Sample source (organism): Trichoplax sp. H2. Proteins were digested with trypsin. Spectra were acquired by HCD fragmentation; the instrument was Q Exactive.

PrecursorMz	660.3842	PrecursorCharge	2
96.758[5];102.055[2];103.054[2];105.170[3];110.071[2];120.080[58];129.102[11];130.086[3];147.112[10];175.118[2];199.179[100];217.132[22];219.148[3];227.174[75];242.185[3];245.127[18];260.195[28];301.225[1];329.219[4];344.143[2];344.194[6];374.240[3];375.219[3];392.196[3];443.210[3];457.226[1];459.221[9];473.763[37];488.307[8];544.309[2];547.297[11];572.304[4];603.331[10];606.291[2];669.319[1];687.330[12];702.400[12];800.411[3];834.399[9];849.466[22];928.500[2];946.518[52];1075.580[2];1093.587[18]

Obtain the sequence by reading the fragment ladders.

Precursor: m/z 660.3842; charge: 2+; neutral mass: 1318.754 Da.

Take water plus a proton (19.018) as the start and read the y series from the C-terminus:
y1 147.112: +128.094 = K
y2 260.195: +113.083 = L/I
y3 375.219: +115.024 = D
y4 488.307: +113.088 = L/I
y5 603.331: +115.024 = D
y6 702.400: +99.069 = V
y7 849.466: +147.066 = F
y8 946.518: +97.052 = P
y9 1093.587: +147.069 = F
Step from the final y ion to the whole peptide (MH+): 226.17 = perhaps L/I + L/I

With a proton (1.007) as the starting point, the b ladder from the N-terminus reads:
b2 227.174: +226.167 = perhaps L/I + L/I
b3 374.240: +147.066 = F

Result: [226.167]FPFVDLDLK, incomplete where a mass is shown. L stands for leucine or isoleucine, which have the same mass.

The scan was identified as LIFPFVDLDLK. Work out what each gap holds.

The gap of 226.167 is LI, calculated 226.168.
Peptide mass: 1318.754 Da (calculated).

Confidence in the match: near certain
Explained peaks: immonium F (120.080), y1-H2O (129.102), y1-NH3 (130.086), y1 (147.112), a2 (199.179), internal FP-CO (217.132), b2 (227.174), y2-H2O (242.185), internal FP (245.127), y2 (260.195), internal DLD (344.143), internal PFV (344.194), b3 (374.240), y3 (375.219), internal FPF (392.196), internal VDLD (443.210), internal DLDL (457.226), internal PFVD (459.221), y8^2 (473.763), y4 (488.307), y9^2 (547.297), internal PFVDL (572.304), y5 (603.331), internal PFVDLD (687.330), y6 (702.400), y7 (849.466), y8-H2O (928.500), y8 (946.518), y9-H2O (1075.580), y9 (1093.587)